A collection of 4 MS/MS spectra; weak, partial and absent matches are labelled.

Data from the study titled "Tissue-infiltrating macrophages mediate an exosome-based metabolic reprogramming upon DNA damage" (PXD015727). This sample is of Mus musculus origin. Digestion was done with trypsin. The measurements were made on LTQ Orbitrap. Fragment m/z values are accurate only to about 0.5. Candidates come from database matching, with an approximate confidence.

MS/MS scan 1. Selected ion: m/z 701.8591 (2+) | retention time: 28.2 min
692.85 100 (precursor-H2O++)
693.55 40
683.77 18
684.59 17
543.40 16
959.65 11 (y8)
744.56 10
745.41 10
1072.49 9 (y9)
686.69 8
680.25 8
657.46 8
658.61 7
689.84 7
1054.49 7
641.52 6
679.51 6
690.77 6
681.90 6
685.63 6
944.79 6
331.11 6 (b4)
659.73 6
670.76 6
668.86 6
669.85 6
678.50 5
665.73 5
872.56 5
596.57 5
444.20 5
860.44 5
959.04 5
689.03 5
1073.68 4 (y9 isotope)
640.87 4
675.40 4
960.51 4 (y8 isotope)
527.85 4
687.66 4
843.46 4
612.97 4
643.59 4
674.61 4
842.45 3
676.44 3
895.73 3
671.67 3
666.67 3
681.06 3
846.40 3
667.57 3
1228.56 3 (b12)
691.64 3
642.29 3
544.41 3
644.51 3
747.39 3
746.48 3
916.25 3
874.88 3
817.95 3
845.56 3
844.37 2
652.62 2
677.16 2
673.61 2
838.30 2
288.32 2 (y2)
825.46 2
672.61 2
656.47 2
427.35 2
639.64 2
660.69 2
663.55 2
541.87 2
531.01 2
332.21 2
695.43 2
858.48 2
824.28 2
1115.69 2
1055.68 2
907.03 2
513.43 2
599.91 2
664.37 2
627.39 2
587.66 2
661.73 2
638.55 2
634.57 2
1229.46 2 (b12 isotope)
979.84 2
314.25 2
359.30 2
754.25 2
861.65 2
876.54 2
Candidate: ADGSLM[Oxidation]DPRVGIR (low)

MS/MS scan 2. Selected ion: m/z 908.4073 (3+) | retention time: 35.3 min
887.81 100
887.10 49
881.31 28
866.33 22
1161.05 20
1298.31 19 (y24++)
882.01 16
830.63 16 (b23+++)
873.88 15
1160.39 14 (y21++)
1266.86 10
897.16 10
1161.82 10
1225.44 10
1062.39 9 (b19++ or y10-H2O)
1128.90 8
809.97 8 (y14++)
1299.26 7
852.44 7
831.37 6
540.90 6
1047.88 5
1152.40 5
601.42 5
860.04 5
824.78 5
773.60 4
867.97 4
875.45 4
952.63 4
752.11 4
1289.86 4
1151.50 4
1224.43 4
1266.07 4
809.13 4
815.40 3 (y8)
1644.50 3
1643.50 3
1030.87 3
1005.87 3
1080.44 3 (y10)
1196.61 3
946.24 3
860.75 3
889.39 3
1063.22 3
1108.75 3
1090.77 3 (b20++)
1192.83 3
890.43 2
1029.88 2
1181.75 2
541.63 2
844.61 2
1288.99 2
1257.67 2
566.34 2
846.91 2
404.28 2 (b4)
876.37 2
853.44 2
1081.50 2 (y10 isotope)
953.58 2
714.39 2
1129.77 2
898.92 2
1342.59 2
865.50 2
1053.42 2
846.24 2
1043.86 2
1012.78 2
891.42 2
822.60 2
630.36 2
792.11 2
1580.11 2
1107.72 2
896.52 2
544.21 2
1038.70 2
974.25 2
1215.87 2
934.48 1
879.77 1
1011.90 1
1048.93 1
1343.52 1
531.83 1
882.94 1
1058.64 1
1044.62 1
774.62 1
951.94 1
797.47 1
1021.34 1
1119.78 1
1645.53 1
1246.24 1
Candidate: KM[Oxidation]GAPEAGM[Oxidation]AEYLFDKHTLGHGDES (high)
Matched intensity: 13%
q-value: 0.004

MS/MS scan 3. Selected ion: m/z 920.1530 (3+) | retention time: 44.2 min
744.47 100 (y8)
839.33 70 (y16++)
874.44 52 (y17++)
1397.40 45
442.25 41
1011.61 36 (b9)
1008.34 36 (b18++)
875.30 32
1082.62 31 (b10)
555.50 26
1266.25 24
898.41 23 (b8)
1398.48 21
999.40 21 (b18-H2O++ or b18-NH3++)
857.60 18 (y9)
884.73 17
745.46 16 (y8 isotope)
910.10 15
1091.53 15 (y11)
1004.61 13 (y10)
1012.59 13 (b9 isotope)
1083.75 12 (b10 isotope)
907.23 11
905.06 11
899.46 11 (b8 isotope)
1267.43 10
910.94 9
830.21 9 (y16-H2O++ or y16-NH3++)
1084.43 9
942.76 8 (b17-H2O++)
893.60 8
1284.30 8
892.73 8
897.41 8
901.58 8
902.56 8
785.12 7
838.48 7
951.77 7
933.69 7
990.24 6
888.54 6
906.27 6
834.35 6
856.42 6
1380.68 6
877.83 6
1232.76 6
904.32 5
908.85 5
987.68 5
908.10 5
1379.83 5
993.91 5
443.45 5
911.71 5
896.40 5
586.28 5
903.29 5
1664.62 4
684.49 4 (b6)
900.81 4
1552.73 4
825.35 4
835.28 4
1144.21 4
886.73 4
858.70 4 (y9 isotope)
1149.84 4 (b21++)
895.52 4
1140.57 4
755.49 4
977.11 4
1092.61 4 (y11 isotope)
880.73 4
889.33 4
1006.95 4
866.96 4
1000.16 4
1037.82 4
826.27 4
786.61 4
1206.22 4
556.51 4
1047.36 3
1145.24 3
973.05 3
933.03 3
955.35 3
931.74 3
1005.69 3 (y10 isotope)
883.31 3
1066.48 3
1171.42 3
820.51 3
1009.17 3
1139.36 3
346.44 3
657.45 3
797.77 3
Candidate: ILKETVTLLAPNC[Carbamidomethyl]DVSFIPSVDGGGR (fairly high)
Matched intensity: 46%
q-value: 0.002

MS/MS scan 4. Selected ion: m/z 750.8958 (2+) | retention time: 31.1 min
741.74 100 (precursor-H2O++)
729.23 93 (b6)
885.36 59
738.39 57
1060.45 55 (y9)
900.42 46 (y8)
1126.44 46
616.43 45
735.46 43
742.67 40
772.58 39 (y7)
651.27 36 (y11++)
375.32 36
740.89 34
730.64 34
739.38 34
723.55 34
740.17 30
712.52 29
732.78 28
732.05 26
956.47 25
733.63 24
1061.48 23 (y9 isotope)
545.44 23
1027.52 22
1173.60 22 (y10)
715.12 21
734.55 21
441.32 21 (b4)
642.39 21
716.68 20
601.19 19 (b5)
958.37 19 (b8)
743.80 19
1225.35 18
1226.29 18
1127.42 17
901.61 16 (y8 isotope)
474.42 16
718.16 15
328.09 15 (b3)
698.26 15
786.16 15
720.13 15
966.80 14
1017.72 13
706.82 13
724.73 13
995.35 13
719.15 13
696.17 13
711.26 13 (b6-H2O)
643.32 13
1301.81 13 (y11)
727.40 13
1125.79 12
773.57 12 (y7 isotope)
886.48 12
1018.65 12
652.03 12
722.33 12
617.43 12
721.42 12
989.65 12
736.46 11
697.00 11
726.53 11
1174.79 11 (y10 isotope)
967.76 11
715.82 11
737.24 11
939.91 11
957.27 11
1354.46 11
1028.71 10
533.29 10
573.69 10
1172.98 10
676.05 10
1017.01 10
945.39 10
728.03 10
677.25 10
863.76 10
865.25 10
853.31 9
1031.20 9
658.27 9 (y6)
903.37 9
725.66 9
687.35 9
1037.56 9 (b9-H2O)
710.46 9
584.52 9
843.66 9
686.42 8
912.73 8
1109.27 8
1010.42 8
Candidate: AQKLC[Carbamidomethyl]KNDPEGIK (high)
Matched intensity: 29%
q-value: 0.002